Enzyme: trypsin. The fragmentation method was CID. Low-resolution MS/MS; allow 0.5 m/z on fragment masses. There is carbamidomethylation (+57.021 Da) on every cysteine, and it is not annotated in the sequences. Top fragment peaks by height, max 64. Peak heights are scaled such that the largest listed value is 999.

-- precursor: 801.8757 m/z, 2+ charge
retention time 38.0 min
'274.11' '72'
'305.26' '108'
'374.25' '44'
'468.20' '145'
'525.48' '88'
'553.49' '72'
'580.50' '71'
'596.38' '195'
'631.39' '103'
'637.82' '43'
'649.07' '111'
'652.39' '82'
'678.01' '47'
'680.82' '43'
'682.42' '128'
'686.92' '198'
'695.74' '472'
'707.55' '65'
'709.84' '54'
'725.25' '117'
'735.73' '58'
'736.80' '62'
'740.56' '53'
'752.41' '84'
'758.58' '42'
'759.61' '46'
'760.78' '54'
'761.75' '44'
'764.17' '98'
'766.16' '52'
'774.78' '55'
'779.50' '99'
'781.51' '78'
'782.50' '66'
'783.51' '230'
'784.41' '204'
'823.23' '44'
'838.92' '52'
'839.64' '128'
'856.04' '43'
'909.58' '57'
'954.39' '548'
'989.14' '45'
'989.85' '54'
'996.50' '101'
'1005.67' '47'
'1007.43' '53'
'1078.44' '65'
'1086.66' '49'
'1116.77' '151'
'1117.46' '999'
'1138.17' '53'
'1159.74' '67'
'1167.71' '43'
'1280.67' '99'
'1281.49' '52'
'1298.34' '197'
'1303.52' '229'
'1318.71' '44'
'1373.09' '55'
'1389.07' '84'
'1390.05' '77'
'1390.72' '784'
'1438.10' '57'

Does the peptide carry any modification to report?
No, there is none to report.

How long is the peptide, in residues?
Peptide length = 14 residues.

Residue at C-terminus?
Lysine, written K.

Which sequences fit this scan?
VISWYDNEAGYSAK
Est. probability: 0.99
Other contenders: none

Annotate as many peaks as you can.
305.26 [y3], 468.20 [y4 or b4-H2O], 525.48 [y5], 596.38 [y6], 631.39 [b5-H2O], 649.07 [b5], 652.39 [y11^2], 686.92 [y12-H2O^2], 695.74 [y12^2], 725.25 [y7], 752.41 [y13^2], 764.17 [b6], 839.64 [y8], 954.39 [y9], 1007.43 [b8], 1078.44 [b9], 1117.46 [y10], 1280.67 [b11-H2O], 1298.34 [b11], 1303.52 [y11], 1390.72 [y12]

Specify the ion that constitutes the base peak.
The peak at m/z 1117.46 belongs to y10, i.e. the last 10 residues (YDNEAGYSAK), charge 1+.

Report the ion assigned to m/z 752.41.
What appears at m/z 752.41 is y13^2, namely the last 13 residues (ISWYDNEAGYSAK), charge 2+.

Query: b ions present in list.
b5, b6, b8, b9 and b11.

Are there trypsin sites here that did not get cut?
No, none.